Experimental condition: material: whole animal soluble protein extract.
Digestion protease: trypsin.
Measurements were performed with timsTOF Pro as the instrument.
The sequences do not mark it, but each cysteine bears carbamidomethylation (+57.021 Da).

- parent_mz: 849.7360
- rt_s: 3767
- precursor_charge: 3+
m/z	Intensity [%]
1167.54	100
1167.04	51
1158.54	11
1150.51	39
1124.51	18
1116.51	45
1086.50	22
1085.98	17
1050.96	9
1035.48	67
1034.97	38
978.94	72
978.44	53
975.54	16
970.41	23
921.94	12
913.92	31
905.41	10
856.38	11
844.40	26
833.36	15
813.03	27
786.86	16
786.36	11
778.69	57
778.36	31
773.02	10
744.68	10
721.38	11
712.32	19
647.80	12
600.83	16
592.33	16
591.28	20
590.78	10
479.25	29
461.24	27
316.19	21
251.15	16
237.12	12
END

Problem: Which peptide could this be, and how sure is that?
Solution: TITYLEQQFENPLHSHGFDDR
Posterior probability: 0.99

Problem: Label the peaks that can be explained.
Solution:
1167.54,y19²⁺ 13C
978.94,y16²⁺ 13C
1035.48,y17²⁺ 13C
778.69,y19³⁺ 13C
978.44,y16²⁺
1167.04,y19²⁺
1116.51,y18²⁺
1034.97,y17²⁺
778.36,y19³⁺
913.92,y15²⁺
479.25,b4
461.24,b4-H2O
970.41,y8
316.19,b3
712.32,y12²⁺
592.33,b5
833.36,y7
647.80,y11²⁺
1158.54,y19-NH3²⁺
721.38,b6
905.41,y15-NH3²⁺
744.68,y18³⁺
590.78,y10²⁺